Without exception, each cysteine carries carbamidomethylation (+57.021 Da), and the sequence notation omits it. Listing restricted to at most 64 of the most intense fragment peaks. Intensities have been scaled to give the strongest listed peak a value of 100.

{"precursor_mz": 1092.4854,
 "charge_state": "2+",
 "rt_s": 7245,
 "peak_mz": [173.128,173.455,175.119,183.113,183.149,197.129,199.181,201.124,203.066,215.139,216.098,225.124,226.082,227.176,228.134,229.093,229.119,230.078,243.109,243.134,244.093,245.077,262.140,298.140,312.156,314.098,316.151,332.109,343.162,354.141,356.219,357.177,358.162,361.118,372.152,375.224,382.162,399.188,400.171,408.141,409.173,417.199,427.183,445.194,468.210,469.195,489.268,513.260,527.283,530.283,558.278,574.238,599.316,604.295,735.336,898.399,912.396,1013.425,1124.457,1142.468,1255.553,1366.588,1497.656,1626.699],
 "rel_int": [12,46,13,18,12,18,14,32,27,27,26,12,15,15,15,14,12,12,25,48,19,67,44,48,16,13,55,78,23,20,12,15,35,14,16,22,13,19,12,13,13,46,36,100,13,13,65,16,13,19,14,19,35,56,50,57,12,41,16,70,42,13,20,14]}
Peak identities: a2 at 173.128, b2-H2O at 183.113, b2 at 201.124, int(SD) at 203.066, int(EI-CO) at 215.139, int(EN-CO) at 216.098, int(EI-H2O) at 225.124, int(EN-H2O) at 226.082, int(NL) at 228.134, int(LD) at 229.119, int(DN) at 230.078, int(NQ) at 243.109, int(EI) at 243.134, int(EN) at 244.093, int(DE) at 245.077, y2 at 262.140, b3-H2O at 298.140, int(SDE-H2O) at 314.098, b3 at 316.151, int(SDE) at 332.109, int(DNL) at 343.162, int(ENQ-H2O) at 354.141, int(IEN) at 357.177, int(DEI) at 358.162, int(MDN) at 361.118, int(ENQ) at 372.152, y3 at 375.224, int(EDY) at 408.141, a4 at 417.199, b4-H2O at 427.183, b4 at 445.194, y4 at 489.268, a5 at 530.283, b5 at 558.278, y5 at 604.295, y6 at 735.336, y7 at 898.399, b8-NH3 at 912.396, y8 at 1013.425, y9-H2O at 1124.457, y9 at 1142.468, y10 at 1255.553, y11-NH3 at 1366.588, y12 at 1497.656, y13 at 1626.699
Top hit: LSDEIENQIEDYMDNLDK (prob. 0.99)
Chemical formula: C91H142N22O38S
Calculated mass: 2182.9576 Da
Protein: Phosphoglucosamine mutase (glmM, Q8R6A7)
Residues: 122-139
Protein's organism: Fusobacterium nucleatum

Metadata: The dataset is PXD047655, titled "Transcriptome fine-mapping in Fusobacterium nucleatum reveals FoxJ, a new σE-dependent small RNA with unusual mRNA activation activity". Species sampled: Fusobacterium nucleatum subsp. nucleatum ATCC 23726. Sample details: strain: ATCC 23726; material: cells; genome: NZ_CP028109.1. The peptides result from digestion with trypsin. The peptide ions were fragmented by HCD; the mass spectrometer was Orbitrap Fusion.